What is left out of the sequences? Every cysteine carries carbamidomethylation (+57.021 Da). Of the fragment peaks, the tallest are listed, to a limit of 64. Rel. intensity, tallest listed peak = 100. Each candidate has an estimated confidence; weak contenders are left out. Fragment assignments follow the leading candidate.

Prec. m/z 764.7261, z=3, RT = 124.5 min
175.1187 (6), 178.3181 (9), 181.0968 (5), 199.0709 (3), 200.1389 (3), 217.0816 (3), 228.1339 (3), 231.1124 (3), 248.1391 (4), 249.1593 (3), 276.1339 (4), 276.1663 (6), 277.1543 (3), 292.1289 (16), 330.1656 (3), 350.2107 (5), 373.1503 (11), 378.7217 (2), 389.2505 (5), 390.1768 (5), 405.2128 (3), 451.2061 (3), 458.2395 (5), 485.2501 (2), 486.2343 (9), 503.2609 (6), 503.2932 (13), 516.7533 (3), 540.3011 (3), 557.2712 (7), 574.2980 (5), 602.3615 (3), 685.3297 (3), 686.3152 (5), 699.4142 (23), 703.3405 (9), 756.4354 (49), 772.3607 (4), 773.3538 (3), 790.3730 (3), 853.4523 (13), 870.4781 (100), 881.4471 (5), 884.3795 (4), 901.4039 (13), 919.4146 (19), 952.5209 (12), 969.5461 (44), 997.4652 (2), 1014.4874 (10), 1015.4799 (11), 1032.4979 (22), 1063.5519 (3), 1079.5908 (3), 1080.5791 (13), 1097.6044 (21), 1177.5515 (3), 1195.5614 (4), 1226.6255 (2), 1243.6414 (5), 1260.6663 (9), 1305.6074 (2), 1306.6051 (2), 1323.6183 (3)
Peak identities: 175.1187 = y1 | 199.0709 = int ES-18 | 200.1389 = int NL-28 | 217.0816 = int ES | 228.1339 = int NL | 248.1391 = a2 | 249.1593 = int LY-28 | 276.1339 = b2 | 276.1663 = y2 | 277.1543 = int LY | 292.1289 = int YQ | 330.1656 = int SEL | 350.2107 = y6^2 | 373.1503 = b3-17 | 378.7217 = y7^2 | 389.2505 = y3 | 390.1768 = b3 | 405.2128 = int LYQ | 485.2501 = b4-18 | 486.2343 = b4-17 | 503.2609 = b4 | 503.2932 = y4 | 540.3011 = y10-18^2 | 557.2712 = b5-17 | 574.2980 = b5 | 602.3615 = y5 | 685.3297 = b6-18 | 686.3152 = b6-17 | 699.4142 = y6 | 703.3405 = b6 | 756.4354 = y7 | 772.3607 = b7-18 | 790.3730 = b7 | 853.4523 = y8-17 | 870.4781 = y8 | 901.4039 = b8-18 | 919.4146 = b8 | 952.5209 = y9-17 | 969.5461 = y9 | 1014.4874 = b9-18 | 1015.4799 = b9-17 | 1032.4979 = b9 | 1079.5908 = y10-18 | 1080.5791 = y10-17 | 1097.6044 = y10 | 1177.5515 = b10-18 | 1195.5614 = b10 | 1243.6414 = y11-17 | 1260.6663 = y11 | 1305.6074 = b11-18 | 1306.6051 = b11-17 | 1323.6183 = b11
First choice: QFNLAESELYQVNGPVNLTR
Match probability: 99%
Lower-ranked matches: nothing close
Chemical formula: C101H158N28O33 | Calculated mass: 2291.1546 Da | Share of listed intensity explained: 92% | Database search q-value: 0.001

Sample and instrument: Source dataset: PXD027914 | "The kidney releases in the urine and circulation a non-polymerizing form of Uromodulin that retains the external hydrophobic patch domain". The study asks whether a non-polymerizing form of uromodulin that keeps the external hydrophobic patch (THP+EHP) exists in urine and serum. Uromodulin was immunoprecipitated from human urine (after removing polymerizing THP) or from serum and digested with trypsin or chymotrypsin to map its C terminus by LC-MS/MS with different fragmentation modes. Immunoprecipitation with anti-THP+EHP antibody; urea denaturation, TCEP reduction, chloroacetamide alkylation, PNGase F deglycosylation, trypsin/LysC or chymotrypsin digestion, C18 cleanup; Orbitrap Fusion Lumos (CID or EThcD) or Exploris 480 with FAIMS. The sample: organism: Homo sapiens; method: Orbitrap Fusion Lumos, trypsin digest, EThcD. Protein digestion was performed with trypsin. The technique used to fragment the peptides was HCD.